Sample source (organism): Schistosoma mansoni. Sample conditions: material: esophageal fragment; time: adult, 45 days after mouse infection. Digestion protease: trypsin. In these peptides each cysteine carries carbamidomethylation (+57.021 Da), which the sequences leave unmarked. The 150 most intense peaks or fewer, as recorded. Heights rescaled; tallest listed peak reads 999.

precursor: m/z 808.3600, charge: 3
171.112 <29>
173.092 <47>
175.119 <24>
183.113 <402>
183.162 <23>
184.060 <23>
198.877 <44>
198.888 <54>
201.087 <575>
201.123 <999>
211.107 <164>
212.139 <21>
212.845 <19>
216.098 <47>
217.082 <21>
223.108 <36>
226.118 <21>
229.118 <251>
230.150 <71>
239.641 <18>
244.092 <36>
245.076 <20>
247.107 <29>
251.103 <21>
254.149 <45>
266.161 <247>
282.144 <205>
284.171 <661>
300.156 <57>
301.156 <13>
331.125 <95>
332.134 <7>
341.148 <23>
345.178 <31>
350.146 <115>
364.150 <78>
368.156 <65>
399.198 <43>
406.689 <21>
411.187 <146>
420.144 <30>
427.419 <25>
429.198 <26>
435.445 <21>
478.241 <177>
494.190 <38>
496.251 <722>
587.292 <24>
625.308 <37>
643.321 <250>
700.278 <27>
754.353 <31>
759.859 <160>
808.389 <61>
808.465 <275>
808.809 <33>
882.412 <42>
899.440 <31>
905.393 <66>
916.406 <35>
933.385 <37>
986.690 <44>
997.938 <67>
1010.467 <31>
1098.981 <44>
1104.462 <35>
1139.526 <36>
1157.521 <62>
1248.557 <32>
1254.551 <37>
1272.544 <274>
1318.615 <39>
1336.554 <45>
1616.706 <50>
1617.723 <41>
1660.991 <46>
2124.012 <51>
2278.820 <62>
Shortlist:
* EVAEYSQDTKDEEQQFPDHK, very strong
Matched intensity: 74% | Source protein: Putative lung seven transmembrane receptor (A0A3Q0KSQ0) | Protein's organism: Schistosoma mansoni | Measured neutral mass: 2422.058 Da
What each peak is: 171.112 [int VA]; 173.092 [int AE-CO]; 201.087 [int AE]; 201.123 [a2]; 211.107 [b2-H2O]; 212.139 [int TK-H2O]; 216.098 [int SQ]; 217.082 [int DT]; 223.108 [int YS-CO]; 229.118 [b2]; 230.150 [int TK]; 244.092 [int QD]; 245.076 [int DE]; 251.103 [int YS]; 266.161 [y2-H2O]; 282.144 [b3-H2O]; 284.171 [y2]; 300.156 [b3]; 331.125 [int SQD]; 345.178 [int DTK]; 350.146 [int PDH]; 364.150 [int AEY]; 399.198 [y3]; 411.187 [b4-H2O]; 429.198 [b4]; 478.241 [y4-H2O]; 494.190 [int YSQD]; 496.251 [y4]; 625.308 [y5-H2O]; 643.321 [y5]; 754.353 [y6-NH3]; 882.412 [y7-NH3]; 899.440 [y7]; 916.406 [y15++]; 997.938 [y16++]; 1010.467 [y8-H2O]; 1157.521 [y9]; 1272.544 [y10]; 1616.706 [y13]; 1617.723 [y13 isotope]